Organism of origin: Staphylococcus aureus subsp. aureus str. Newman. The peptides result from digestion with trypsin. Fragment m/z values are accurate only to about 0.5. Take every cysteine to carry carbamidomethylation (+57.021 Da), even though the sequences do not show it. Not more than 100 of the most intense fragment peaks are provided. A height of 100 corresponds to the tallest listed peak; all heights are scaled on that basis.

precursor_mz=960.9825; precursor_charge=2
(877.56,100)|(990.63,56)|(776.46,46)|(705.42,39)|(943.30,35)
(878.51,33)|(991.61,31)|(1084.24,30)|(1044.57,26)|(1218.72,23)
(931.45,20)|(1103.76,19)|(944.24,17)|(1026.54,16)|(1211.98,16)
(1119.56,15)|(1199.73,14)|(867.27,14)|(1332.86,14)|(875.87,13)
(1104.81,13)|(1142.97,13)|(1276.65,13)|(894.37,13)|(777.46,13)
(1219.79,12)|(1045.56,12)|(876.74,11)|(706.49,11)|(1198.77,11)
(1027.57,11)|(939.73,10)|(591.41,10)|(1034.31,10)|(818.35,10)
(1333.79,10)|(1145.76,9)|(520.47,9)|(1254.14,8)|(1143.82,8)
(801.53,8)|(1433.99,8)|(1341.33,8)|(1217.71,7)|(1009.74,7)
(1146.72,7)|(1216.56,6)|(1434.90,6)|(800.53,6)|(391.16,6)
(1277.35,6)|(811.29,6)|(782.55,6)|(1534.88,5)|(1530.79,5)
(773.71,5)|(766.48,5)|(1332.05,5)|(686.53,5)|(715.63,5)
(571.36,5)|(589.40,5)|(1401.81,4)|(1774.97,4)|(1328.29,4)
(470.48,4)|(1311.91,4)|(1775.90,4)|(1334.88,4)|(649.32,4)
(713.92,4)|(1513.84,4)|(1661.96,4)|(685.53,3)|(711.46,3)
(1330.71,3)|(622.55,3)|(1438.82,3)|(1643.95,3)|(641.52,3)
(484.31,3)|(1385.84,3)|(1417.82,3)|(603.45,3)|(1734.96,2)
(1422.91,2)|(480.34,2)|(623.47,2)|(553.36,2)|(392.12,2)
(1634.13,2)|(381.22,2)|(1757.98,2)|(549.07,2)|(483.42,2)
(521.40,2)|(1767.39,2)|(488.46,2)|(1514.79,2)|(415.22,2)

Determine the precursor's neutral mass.
1919.950 Da, calculated as (m/z − 1.00728) × 2.

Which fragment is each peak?
y3 +MLK	391.16
y4 +E	520.47
y5 +A	591.41
y6 +N	705.42
y7 +A	776.46
y8 +T	877.56
y9 +L	990.63
y10 +L	1103.76
y11 +D	1218.72
y12 +N	1332.86
y14 +TT	1534.88
y16^2 +TD	875.87
b6	589.40
b8 +ND	818.35
b9 +L	931.45
b10 +L	1044.57
b11 +T	1145.76
b12 +A	1216.56
b13 +N	1330.71
b14 +A	1401.81
b15 +E	1530.79
b16 +M	1661.96
b17 +L	1774.97
b6-H2O	571.36
b7-H2O	685.53
b8-H2O	800.53
b8-NH3	801.53
b10-H2O	1026.54
b12-NH3	1199.73
b15-NH3	1513.84
b16-H2O	1643.95
b17-NH3	1757.98
y3 M+1	392.12
y4 M+1	521.40
y6 M+1	706.49
y7 M+1	777.46
y8 M+1	878.51
y9 M+1	991.61
b10 M+1	1045.56
y10 M+1	1104.81
b11 M+1	1146.72
y11 M+1	1219.79
y12 M+1	1333.79
b15-NH3 M+1	1514.79
b17 M+1	1775.90

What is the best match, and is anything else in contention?
AVTDTTNDLLTANAEMLK (confident)

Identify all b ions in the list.
b6, b8, b9, b10, b11, b12, b13, b14, b15, b16 and b17.

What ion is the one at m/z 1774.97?
The identity of the m/z 1774.97 peak is b17: the first 17 residues (AVTDTTNDLLTANAEML), charge 1+.

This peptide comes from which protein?
TelA-like protein SAV1406 (SAV1406, P60107), residues 288 to 305.